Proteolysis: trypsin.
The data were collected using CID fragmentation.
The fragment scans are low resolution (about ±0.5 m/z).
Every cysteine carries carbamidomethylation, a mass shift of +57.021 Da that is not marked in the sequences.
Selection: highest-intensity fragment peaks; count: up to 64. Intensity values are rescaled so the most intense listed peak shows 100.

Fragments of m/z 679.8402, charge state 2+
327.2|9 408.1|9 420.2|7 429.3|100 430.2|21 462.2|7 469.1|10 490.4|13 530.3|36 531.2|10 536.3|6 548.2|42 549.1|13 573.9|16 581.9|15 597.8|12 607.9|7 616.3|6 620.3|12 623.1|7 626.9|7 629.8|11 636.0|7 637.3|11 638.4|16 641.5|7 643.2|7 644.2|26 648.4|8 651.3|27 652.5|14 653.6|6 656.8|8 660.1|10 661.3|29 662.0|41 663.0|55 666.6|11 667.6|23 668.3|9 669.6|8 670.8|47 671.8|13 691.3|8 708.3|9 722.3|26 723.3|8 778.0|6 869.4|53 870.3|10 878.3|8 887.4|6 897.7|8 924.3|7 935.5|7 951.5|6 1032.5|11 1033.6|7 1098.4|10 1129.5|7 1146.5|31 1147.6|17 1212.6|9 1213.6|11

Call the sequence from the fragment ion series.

Precursor m/z 679.8402 at 2+ works out to 1357.666 Da neutral mass.

We read the y series from the C-terminus, starting from water plus a proton (19.018):
y 408.1: +389.1 = a stretch that the mass alone does not identify
y 536.3: +128.2 = K/Q
y 651.3: +115.0 = D
y 722.3: +71.0 = A
y 869.4: +147.1 = F
y 1032.5: +163.1 = Y
y 1146.5: +114.0 = N
What remains between the final y ion and the whole peptide (MH+)? 212.2 = maybe D + P, or L/I + V; order not shown

With a proton (1.007) as the starting point, the b ladder from the N-terminus reads:
b 327.2: +326.2 = a mass that would fit Y + Y
b 637.3: +310.1 = maybe F + Y, or M(+15.99) + Y; order not shown
b 708.3: +71.0 = A
b 951.5: +243.2 = maybe D + K/Q, or E + N, or G + W, or R + S; order not shown
b 1098.4: +146.9 = F
b 1212.6: +114.2 = N
Delta mass, final b ion to full peptide (MH+ minus water): 128.1 = K/Q

From these steps alone: [gap 212.2]NYFAD(K/Q)FN(K/Q).

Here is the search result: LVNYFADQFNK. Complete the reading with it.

The gap of 212.2 is LV, calculated 212.152.
Peptide mass: 1357.667 Da (calculated).

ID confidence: 99%
Marked peaks: 408.1 y3 +FNK; 536.3 y4 +Q; 651.3 y5 +D; 722.3 y6 +A; 869.4 y7 +F; 1032.5 y8 +Y; 1146.5 y9 +N; 573.9 y9^2; 327.2 b3 +LVN; 637.3 b5 +YF; 708.3 b6 +A; 951.5 b8 +DQ; 1098.4 b9 +F; 1212.6 b10 +N; 1129.5 y9-17; 620.3 b5-17; 691.3 b6-17; 462.2 a4; 670.8 precursor-18^2; 723.3 y6 iso1; 870.3 y7 iso1; 1033.6 y8 iso1; 1147.6 y9 iso1